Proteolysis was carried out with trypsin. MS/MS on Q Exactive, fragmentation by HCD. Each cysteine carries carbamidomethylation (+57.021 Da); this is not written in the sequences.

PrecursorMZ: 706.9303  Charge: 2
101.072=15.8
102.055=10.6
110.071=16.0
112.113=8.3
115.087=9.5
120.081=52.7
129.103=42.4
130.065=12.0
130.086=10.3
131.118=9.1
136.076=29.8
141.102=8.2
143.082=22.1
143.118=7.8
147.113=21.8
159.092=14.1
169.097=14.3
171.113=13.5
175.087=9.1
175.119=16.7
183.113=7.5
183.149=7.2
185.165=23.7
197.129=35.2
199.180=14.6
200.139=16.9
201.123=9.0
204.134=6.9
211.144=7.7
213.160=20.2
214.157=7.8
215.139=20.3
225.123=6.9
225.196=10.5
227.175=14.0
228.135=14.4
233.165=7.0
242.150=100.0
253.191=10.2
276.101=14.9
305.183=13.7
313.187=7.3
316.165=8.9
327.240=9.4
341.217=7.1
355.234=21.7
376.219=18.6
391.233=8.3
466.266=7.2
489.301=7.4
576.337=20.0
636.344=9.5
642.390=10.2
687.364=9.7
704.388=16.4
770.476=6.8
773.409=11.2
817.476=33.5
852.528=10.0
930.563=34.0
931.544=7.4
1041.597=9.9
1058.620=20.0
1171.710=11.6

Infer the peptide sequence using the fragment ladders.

Precursor: m/z 706.9303; charge: 2+; neutral mass: 1411.846 Da.

y ions, from the C-terminus, starting at water plus a proton (19.018):
y1 147.113: +128.095 = K
y3 305.183: +158.070 = a gap that could be A + S, or G + T
y4 376.219: +71.036 = A
y5 489.301: +113.082 = L/I
y6 576.337: +87.036 = S
y7 704.388: +128.051 = Q
y8 817.476: +113.088 = L/I
y9 930.563: +113.087 = L/I
y10 1058.620: +128.057 = Q
y11 1171.710: +113.090 = L/I
From: last y ion; to: whole peptide (MH+); difference: 241.14 = a gap that could be L/I + Q

Stepping through the b ions from the N-terminus, beginning from a proton (1.007):
b2 143.082: +142.075 = possibly A + A
b3 242.150: +99.068 = V
b4 355.234: +113.084 = L/I

These singly charged ions give only part of the sequence: [gap 142.075]VLQLLQSLA[gap 158.070]K. Leu and Ile weigh the same, so both are written L.

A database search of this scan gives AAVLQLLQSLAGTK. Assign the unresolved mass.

Gap 142.075 -> AA (142.074)
Gap 158.070 -> GT (158.069)
Calculated mass 1411.840 Da; observed 1411.846 Da.

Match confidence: near certain, 99%
Assignments: 101.072 = Q immonium, 115.087 = a(2), 129.103 = y(1)-H2O, 130.086 = y(1)-NH3, 143.082 = b(2), 147.113 = y(1), 214.157 = a(3), 242.150 = b(3), 305.183 = y(3), 327.240 = a(4), 341.217 = internal VLQ, 355.234 = b(4), 376.219 = y(4), 466.266 = b(5)-NH3, 489.301 = y(5), 576.337 = y(6), 687.364 = y(7)-NH3, 704.388 = y(7), 817.476 = y(8), 930.563 = y(9), 1041.597 = y(10)-NH3, 1058.620 = y(10), 1171.710 = y(11)